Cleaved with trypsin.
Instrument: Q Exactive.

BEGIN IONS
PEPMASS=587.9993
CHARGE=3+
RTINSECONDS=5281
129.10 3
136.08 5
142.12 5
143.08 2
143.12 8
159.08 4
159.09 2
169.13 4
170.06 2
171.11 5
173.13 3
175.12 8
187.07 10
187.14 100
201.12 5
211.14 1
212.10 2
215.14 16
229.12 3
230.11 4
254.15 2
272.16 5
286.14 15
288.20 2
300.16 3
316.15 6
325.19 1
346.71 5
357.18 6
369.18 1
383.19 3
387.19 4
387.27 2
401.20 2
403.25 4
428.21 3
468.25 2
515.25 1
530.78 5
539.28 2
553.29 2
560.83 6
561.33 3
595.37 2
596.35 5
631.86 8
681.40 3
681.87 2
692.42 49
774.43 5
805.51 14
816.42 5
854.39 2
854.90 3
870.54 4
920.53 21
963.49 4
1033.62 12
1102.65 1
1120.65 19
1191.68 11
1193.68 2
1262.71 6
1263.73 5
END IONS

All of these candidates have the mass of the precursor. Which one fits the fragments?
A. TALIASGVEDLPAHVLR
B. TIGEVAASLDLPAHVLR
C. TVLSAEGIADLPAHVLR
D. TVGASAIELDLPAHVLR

B, TIGEVAASLDLPAHVLR. Compare the matched b and y ions: 9 for A, 21 for B, 10 for C and 11 for D.

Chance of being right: 99%
Annotation:
- 143.08: AA internal
- 143.12: IG-CO internal
- 159.08: AS internal
- 171.11: IG internal
- 173.13: SL-CO internal
- 175.12: y1
- 187.07: GE internal
- 187.14: a2
- 201.12: SL internal
- 211.14: LP internal
- 212.10: AAS-H2O internal
- 215.14: b2
- 229.12: EV internal
- 230.11: AAS internal
- 254.15: b3-H2O
- 272.16: b3
- 286.14: GEV internal
- 288.20: y2
- 300.16: IGE internal
- 316.15: SLD internal
- 346.71: y6(2+)
- 357.18: GEVA internal
- 383.19: b4-H2O
- 387.19: ASLD internal
- 387.27: y3
- 401.20: b4
- 403.25: y7(2+)
- 553.29: b6-H2O
- 560.83: y10(2+)
- 595.37: y5
- 596.35: y11(2+)
- 631.86: y12(2+)
- 681.40: y13(2+)
- 692.42: y6
- 774.43: y15(2+)
- 805.51: y7
- 920.53: y8
- 1033.62: y9
- 1102.65: y10-H2O
- 1120.65: y10
- 1191.68: y11
- 1262.71: y12